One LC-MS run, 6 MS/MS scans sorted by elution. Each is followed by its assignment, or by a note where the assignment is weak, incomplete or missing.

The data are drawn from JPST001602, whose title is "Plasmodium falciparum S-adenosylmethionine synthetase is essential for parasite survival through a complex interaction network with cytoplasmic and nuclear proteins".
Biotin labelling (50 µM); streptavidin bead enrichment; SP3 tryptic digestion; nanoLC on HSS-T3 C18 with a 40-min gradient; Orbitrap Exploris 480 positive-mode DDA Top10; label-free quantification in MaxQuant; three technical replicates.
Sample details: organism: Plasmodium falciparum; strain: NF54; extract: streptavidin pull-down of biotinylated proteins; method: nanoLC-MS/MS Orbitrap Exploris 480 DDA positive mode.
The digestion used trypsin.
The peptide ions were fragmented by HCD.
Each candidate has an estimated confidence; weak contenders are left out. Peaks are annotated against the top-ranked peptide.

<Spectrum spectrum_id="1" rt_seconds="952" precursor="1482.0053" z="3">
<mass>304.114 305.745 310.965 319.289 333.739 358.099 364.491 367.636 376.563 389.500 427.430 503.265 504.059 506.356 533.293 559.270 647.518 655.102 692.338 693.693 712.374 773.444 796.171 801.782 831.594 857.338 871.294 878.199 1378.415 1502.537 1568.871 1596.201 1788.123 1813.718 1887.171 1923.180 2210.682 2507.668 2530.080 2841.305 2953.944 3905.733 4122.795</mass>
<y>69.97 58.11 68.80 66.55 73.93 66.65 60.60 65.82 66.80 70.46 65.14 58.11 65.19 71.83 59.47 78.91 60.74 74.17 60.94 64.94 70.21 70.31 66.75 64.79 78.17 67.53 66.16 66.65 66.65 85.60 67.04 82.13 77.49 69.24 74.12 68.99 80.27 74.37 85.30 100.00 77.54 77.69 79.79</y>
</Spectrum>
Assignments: no ion series assigned
Plausible peptides: unidentified

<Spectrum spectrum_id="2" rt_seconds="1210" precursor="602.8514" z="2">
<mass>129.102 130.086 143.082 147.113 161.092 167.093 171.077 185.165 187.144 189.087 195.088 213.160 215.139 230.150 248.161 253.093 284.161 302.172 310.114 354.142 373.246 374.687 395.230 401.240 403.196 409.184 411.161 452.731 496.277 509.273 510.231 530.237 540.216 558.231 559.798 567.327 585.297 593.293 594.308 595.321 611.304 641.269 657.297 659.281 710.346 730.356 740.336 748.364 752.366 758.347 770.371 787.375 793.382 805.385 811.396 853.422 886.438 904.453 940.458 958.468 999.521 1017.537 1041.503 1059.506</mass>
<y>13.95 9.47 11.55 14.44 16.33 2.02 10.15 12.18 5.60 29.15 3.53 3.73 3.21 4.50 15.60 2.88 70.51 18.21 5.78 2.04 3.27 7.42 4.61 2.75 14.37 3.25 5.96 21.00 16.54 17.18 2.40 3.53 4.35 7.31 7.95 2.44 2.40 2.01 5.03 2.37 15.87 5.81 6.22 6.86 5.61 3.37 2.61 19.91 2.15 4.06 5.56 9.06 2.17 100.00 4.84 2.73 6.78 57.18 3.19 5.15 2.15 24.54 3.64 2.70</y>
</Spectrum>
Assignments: no ion series assigned
Plausible peptides: unidentified
Part of the spectrum fits: STLVGHDTFTK (2+, m/z 603.31): y1 147.113, b2 189.087, y2 248.161, b3 302.172, y3 395.230, b4 401.240, y4 496.277, b6 595.321, y5 611.304, b7 710.346, y6 748.364, y7 805.385, b8 811.396, y8 904.453, b9 958.468, y9 1017.537, b10 1059.506

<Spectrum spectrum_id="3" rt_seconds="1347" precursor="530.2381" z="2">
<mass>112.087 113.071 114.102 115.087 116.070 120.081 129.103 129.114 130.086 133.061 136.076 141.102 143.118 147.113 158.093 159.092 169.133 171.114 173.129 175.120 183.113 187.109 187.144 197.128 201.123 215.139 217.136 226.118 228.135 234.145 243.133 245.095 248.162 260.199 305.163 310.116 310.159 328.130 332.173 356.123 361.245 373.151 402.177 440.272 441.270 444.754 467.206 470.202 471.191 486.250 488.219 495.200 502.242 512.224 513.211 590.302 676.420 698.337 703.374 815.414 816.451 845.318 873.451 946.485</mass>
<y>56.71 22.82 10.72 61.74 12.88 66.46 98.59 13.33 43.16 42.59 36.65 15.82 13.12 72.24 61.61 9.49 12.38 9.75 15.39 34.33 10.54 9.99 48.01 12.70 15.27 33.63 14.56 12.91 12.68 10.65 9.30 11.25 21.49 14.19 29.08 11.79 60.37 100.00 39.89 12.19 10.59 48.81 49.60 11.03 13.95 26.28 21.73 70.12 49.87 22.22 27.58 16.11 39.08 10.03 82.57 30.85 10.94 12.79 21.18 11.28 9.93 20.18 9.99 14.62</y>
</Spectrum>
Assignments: no ion series assigned
Plausible peptides: none found

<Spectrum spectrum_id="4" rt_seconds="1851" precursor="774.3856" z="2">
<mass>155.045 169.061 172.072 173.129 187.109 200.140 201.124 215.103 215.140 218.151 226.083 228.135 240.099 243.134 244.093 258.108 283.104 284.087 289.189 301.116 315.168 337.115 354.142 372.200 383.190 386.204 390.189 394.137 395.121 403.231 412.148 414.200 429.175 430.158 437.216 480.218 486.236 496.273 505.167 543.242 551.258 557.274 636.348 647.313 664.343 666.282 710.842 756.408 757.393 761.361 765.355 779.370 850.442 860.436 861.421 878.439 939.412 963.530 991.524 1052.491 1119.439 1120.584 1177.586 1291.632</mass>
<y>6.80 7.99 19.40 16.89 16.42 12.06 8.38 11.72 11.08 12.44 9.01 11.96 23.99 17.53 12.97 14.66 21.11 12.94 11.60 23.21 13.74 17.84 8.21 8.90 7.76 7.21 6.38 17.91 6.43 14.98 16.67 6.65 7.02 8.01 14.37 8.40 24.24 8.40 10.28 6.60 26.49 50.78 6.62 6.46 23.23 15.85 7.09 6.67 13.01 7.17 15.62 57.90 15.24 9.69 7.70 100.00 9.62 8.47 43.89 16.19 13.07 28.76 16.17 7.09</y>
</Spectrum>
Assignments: no ion series assigned
Plausible peptides: unassigned

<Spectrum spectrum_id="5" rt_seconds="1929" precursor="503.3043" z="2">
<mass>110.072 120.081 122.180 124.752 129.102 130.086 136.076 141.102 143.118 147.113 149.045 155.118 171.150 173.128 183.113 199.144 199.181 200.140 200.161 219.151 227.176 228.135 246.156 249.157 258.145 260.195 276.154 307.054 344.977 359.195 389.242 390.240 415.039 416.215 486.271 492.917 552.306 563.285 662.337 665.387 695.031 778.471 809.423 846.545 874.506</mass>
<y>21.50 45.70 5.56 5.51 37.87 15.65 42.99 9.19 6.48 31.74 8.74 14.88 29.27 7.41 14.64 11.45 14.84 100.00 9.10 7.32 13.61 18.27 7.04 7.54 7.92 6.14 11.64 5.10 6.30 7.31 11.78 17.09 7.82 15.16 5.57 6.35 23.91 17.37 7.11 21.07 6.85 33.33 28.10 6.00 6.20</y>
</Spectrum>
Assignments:
  147.113 y1 +K
  276.154 y2 +E
  389.242 y3 +L
  552.306 y4 +Y
  665.387 y5 +I
  778.471 y6 +I
  228.135 b2 +NI
  129.102 y1-H2O
  130.086 y1-NH3
  258.145 y2-H2O
  200.140 a2
  199.181 int(II-CO)
  227.176 int(II)
  390.240 int(IIY)
  136.076 immonium Y
Plausible peptides:
#1 NIIIYLEK (prob. 95%)

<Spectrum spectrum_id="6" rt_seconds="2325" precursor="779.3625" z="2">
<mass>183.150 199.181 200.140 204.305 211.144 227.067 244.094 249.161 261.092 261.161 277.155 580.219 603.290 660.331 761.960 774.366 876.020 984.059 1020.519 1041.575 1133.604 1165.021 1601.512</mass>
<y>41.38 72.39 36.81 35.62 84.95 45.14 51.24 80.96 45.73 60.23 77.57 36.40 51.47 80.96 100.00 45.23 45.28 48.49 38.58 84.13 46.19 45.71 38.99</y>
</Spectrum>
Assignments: no ion series assigned
Plausible peptides: unassigned